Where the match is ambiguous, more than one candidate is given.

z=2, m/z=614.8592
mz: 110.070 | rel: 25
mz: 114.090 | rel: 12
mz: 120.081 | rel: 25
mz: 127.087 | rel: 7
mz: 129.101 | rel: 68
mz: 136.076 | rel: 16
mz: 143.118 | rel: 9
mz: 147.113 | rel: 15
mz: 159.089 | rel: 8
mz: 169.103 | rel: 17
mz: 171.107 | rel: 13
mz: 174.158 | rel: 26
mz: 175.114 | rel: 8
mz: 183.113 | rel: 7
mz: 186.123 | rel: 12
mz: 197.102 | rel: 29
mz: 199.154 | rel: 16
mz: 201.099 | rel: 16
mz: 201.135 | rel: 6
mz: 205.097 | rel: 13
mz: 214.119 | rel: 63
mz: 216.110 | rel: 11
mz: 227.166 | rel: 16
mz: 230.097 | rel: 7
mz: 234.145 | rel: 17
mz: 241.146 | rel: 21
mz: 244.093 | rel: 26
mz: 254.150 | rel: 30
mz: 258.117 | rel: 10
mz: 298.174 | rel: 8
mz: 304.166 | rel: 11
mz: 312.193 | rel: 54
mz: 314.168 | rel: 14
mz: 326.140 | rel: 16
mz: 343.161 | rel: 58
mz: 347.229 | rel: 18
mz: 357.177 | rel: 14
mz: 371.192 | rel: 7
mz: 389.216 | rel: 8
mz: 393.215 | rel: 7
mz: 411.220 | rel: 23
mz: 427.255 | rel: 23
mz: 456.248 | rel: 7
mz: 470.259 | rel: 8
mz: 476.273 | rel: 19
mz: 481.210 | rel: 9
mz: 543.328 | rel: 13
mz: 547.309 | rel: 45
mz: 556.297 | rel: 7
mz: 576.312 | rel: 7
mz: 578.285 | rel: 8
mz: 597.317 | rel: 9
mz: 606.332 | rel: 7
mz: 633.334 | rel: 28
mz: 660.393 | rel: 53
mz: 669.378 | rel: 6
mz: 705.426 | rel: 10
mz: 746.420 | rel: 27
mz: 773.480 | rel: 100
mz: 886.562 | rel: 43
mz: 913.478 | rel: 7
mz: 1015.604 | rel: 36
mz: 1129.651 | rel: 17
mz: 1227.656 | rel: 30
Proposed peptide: VNEILIAELSK
Confidence: 99%
Mods: none
Molecular formula: C55H97N13O18
Calculated monoisotopic mass: 1227.7075 Da
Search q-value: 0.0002
Residues the ladder does not order: none
Peak annotations:
| m/z | ion |
|---|---|
| 773.48 | y7 |
| 214.12 | b2 |
| 343.16 | b3 |
| 660.39 | y6 |
| 547.31 | y5 |
| 886.56 | y8 |
| 1015.60 | y9 |
| 427.26 | int(LIAE) |
| 476.27 | y4 |
| 347.23 | y3 |
| 234.15 | y2 |
| 1129.65 | y10 |
| 147.11 | y1 |
| 357.18 | int(NEI) |
| 186.12 | a2 |
| 470.26 | int(NEIL) |
| 456.25 | b4 |

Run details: Protein cleavage by trypsin.